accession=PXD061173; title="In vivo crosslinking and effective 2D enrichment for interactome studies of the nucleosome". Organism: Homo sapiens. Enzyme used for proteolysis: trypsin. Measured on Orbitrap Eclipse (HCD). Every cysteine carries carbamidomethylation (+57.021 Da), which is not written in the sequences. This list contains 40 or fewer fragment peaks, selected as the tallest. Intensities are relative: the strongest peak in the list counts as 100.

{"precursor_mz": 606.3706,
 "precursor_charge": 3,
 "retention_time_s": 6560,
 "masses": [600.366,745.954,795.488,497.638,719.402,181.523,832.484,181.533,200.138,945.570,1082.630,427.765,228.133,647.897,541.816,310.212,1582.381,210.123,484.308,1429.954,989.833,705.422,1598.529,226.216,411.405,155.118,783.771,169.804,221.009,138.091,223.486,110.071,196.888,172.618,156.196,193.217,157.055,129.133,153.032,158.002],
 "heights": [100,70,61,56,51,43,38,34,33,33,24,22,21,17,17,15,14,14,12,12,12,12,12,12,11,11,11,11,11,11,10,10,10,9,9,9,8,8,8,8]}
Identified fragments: y7 at 719.402 | y8 +L at 832.484 | y9 +L at 945.570 | y10 +H at 1082.630 | y10++ at 541.816 | y12++ +LV at 647.897 | y14++ +PV at 745.954 | y14+++ at 497.638 | y15++ +V at 795.488 | b2 +QV at 228.133 | b2-H2O at 210.123 | b8-H2O++ at 427.765 | b9-H2O++ at 484.308 | a2 at 200.138 | parent-H2O+++ at 600.366 | internal PVL at 310.212 | H immonium at 110.071
Top hit: QVVPVLVHLLSAISSVR - fairly confident, 90%
Modifications: none
Molecular formula: C83H145N23O22
Theoretical neutral mass: 1816.0935 Da
Matched intensity: 67%
Precursor neutral mass: 1816.090 Da
Order taken from the database: Q1-V2, P4-V5, L6-V7, S11-R17